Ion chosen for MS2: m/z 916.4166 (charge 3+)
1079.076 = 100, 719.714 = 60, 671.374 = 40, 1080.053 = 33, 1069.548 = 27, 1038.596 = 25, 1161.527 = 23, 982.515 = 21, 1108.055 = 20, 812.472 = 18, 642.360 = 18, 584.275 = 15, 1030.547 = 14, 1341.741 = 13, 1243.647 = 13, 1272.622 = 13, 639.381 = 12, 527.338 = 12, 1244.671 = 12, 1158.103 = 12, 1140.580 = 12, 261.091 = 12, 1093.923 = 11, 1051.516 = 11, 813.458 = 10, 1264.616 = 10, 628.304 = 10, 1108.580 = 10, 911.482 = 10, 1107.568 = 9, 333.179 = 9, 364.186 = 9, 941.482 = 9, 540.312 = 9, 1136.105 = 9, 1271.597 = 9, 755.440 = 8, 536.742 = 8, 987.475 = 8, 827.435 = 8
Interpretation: QQMNEEAQLLC(+57.02)MMAGANSLFFGEK
How sure: probable
Theoretical neutral mass: 2746.2223 Da; Precursor error: +2.1 ppm; Cleavages seen: 5 of 23; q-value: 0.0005; Source protein: Biotin synthase (bioB, Q1DCV9); Species: Myxococcus xanthus; Order taken from the database: Q1-M13, G15-A16, S18-F21, G22-K24
Peak annotations: 1069.548 = y10 | 1140.580 = y11 | 1051.516 = y10-H2O | 333.179 = y3 | 941.482 = y8 | 827.435 = y7

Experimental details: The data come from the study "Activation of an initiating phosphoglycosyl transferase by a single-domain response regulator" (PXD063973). Derived from Myxococcus xanthus DK 1622. Sample conditions: strain: DK1622 background; material: cells. Protease for the digest: trypsin. Spectra from Orbitrap Exploris 480, fragmentation method HCD.